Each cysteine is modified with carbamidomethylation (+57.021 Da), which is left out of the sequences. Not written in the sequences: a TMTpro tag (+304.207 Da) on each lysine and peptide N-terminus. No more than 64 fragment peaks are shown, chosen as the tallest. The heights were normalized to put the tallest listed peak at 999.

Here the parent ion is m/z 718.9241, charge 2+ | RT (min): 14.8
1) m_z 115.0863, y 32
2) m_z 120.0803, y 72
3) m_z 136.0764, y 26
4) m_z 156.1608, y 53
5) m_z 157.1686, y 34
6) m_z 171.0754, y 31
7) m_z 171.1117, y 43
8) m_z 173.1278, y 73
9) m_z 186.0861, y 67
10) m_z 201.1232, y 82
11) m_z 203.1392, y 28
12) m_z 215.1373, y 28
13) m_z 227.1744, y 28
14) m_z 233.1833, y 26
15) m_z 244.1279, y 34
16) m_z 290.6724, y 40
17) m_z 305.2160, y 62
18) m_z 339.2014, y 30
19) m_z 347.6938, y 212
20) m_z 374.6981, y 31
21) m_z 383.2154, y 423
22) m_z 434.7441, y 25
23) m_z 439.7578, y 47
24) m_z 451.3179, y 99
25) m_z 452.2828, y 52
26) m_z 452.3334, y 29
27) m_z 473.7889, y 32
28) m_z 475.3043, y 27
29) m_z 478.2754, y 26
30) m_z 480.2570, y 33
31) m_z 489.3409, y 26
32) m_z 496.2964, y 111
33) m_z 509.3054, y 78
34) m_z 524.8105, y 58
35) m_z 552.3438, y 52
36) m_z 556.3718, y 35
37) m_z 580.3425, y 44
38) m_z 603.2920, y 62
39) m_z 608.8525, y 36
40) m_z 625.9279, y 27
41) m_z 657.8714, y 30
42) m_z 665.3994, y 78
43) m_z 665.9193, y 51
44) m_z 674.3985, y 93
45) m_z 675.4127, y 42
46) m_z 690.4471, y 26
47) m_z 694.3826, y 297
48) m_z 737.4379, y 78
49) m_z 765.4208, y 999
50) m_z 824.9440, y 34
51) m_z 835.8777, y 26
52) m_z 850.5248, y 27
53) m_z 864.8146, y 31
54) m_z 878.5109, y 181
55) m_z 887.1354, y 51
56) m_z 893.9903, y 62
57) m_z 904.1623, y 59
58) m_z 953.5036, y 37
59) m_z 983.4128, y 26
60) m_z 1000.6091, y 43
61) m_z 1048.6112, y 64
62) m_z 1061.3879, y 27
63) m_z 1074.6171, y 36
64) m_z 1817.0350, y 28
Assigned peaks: 203.1392 is y2 | 452.2828 is b1 | 509.3054 is b2 | 580.3425 is b3 | 694.3826 is b4 | 765.4208 is b5 | 878.5109 is b6 | 1048.6112 is b8 | 552.3438 is a3 | 244.1279 is int. GVS | 120.0803 is imm. F | 305.2160 is tag ion
Putative IDs:
  FGANAILGVSLA - 0.99
PTMs: only the fixed ones
Explained intensity: 41%
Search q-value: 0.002
Order not fixed by the main ion series: L7-G8, V9-S10, L11-A12

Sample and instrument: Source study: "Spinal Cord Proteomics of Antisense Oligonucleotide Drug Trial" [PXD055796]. Organism of origin: Homo sapiens. The enzyme used for digestion was trypsin. Instrument and fragmentation method: Orbitrap Astral, HCD.